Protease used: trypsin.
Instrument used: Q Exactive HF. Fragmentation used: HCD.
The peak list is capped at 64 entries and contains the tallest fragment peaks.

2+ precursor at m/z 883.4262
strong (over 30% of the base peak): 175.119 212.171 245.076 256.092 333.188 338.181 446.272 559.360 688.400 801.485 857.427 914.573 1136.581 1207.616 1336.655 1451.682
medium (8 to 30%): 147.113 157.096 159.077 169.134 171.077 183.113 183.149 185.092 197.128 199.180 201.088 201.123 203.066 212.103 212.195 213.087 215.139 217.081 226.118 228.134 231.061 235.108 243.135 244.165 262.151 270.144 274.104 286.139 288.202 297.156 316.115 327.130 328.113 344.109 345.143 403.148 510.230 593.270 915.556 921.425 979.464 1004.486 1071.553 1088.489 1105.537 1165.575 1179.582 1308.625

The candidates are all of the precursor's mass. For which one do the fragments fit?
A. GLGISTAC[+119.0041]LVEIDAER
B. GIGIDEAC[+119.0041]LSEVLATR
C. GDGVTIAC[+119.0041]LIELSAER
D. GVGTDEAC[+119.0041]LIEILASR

D = GVGTDEAC[+119.0041]LIEILASR.

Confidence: fairly confident
Peak assignments: 175.12 (y1) | 262.15 (y2) | 333.19 (y3) | 446.27 (y4) | 559.36 (y5) | 688.40 (y6) | 801.49 (y7) | 914.57 (y8) | 1136.58 (y9) | 1207.62 (y10) | 1336.66 (y11) | 1451.68 (y12) | 157.10 (b2) | 297.16 (b4-18) | 159.08 (GT internal) | 201.09 (EA internal) | 215.14 (IE-28 internal) | 217.08 (TD internal) | 243.14 (IE internal) | 245.08 (DE internal) | 256.09 (GTD-18 internal) | 274.10 (GTD internal) | 316.12 (DEA internal) | 403.15 (GTDE internal)